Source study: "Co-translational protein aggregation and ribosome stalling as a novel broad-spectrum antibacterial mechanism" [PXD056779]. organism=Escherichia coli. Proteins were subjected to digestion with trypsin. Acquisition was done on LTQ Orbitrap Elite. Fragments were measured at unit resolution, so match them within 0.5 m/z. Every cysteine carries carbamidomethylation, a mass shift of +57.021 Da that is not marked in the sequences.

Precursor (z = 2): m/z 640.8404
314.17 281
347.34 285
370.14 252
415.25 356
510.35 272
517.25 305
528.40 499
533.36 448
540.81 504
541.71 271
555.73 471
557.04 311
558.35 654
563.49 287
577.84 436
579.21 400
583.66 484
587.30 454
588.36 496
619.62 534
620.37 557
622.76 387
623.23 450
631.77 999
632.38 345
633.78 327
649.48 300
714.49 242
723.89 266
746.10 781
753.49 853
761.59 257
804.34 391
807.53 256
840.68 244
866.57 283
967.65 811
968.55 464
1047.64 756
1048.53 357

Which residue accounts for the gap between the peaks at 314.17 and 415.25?
Subtraction gives 101.08, which matches the residue mass of threonine (T) (101.05).

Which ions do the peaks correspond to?
631.77 -> precursor-H2O^2 | 753.49 -> y6 | 967.65 -> y8 | 1047.64 -> b9 | 540.81 -> y9^2 | 528.40 -> b5 | 968.55 -> y8+i | 1048.53 -> b9+i | 415.25 -> b4 | 347.34 -> y3 | 866.57 -> y7 | 314.17 -> b3 | 510.35 -> b5-H2O

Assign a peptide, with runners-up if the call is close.
1) AEITLDYQLKS (0.99)

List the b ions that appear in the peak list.
b3, b4, b5 and b9.